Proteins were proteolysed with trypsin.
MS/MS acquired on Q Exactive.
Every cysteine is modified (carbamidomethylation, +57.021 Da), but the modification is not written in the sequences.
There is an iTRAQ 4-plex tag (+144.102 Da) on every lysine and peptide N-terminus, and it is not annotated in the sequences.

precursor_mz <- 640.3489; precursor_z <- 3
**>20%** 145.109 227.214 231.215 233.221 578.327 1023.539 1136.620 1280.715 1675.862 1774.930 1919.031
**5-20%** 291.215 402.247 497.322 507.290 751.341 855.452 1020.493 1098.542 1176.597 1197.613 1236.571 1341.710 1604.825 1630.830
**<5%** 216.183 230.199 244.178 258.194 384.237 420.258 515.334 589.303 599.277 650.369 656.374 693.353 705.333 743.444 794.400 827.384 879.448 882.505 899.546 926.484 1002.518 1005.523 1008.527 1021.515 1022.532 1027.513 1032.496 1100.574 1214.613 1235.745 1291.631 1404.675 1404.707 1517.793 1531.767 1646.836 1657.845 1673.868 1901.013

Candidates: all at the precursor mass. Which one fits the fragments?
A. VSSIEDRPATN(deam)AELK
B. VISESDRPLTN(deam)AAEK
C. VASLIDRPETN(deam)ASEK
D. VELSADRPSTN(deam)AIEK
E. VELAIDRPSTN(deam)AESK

C, sequence VASLIDRPETN(deam)ASEK. Number of matched b and y ions: 3 for A, 4 for B, 19 for C, 4 for D and 8 for E.

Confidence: 99%
Fragment annotation:
| m/z | ion |
|---|---|
| 145.11 | tag ion |
| 216.18 | a1 |
| 244.18 | b1 |
| 291.22 | y1 |
| 384.24 | b3-H2O |
| 402.25 | b3 |
| 420.26 | y2 |
| 497.32 | b4-H2O |
| 507.29 | y3 |
| 515.33 | b4 |
| 578.33 | y4 |
| 693.35 | y5 |
| 743.44 | b6 |
| 794.40 | y6 |
| 899.55 | b7 |
| 1020.49 | y8 |
| 1176.60 | y9 |
| 1291.63 | y10 |
| 1341.71 | b11 |
| 1404.71 | y11 |
| 1517.79 | y12 |
| 1604.83 | y13 |
| 1657.85 | y14-H2O |
| 1675.86 | y14 |
| 1919.03 | p |